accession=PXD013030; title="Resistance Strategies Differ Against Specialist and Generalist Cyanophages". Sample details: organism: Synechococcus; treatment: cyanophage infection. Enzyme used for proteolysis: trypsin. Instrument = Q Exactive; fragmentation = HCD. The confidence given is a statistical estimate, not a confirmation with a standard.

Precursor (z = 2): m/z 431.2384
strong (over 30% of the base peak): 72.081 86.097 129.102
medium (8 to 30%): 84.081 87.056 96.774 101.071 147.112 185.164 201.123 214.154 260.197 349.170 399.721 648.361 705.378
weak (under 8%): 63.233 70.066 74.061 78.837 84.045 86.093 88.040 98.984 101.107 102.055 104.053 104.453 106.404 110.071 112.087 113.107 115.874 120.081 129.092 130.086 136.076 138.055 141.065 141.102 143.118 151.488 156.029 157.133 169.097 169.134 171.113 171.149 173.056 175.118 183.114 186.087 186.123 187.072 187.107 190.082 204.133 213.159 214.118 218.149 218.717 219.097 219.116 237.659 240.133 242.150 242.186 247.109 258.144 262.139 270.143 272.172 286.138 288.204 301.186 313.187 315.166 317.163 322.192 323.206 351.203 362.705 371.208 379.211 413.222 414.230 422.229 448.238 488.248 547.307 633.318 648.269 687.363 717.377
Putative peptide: (cam)-VGTVVSDK (very likely)
PTMs: carbamidomethylation on the N-terminus | Mass error: +2.2 ppm | Share of listed intensity explained: 50% | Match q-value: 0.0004
Peak assignments:
immonium V 72.081
immonium T 74.061
immonium K-NH3 84.081
immonium D 88.040
immonium K 101.107
a1 129.102
y1-NH3 130.086
y1 147.112
int VS-H2O 169.097
int TV-H2O 183.114
a2 186.123
int VS 187.107
int TV 201.123
b2 214.118
int GTV-H2O 240.133
int GTV 258.144
y2 262.139
b3 315.166
y3 349.170
b4 414.230
precursor-H2O²⁺ 422.229
y4 448.238
y5 547.307
y6 648.361
y7-H2O 687.363
y7 705.378